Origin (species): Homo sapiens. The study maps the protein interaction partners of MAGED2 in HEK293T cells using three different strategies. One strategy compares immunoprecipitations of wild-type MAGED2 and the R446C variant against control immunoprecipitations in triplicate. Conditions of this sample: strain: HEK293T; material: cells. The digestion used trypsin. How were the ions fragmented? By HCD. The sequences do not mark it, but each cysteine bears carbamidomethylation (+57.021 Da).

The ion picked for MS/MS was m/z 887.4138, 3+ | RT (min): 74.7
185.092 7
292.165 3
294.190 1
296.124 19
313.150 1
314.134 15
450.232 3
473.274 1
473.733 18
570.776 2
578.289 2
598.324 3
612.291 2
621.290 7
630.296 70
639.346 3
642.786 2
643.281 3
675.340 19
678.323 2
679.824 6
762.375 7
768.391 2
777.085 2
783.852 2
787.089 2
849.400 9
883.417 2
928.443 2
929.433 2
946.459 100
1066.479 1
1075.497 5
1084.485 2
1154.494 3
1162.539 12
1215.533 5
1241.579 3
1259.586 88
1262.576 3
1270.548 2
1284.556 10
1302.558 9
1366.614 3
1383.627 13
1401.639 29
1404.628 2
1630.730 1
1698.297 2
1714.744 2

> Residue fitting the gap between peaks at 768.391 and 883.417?
Observed difference: 115.026. Matching residue: aspartate (D). Residue mass: 115.027.

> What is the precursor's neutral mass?
2659.220 Da; that is (m/z − 1.00728) times 3.

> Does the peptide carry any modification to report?
Nope.

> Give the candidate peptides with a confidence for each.
  YKYLAEDSNMSVPSEPSSPQSSTR (confidence 0.99)

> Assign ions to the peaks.
946.46 [y9+]; 1259.59 [y12+]; 630.30 [y12++]; 1401.64 [b12+]; 675.34 [y6+]; 296.12 [int(PSE-H2O)]; 473.73 [y9++]; 314.13 [int(PSE)]; 1383.63 [b12-H2O+]; 1162.54 [y11+]; 1284.56 [b11-H2O+]; 1302.56 [b11+]; 849.40 [y8+]; 621.29 [y12-H2O++]; 762.38 [y7+]; 185.09 [int(PS)]; 679.82 [y13++]; 1075.50 [y10+]; 1215.53 [b10+]; 1241.58 [y12-H2O+]; 639.35 [b5+]; 450.23 [y4+]; 292.17 [b2+]; 643.28 [b11-NH3++]; 929.43 [y9-NH3+]; 642.79 [b11-H2O++]; 578.29 [y5+]; 1084.49 [b9+]; 768.39 [b6+]; 1714.74 [b15+]; 928.44 [y9-H2O+]; 883.42 [b7+]; 1066.48 [b9-H2O+]; 313.15 [int(SPQ)]

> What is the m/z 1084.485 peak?
m/z 1084.485 is due to b9+, that is, the first 9 residues (YKYLAEDSN), charge 1+.

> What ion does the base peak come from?
mz=946.459; ion=y9+; description=the last 9 residues (PSSPQSSTR), charge 1+

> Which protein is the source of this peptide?
Serine/threonine-protein kinase PRP4 homolog (PRP4K, Q13523), residues 552 to 575.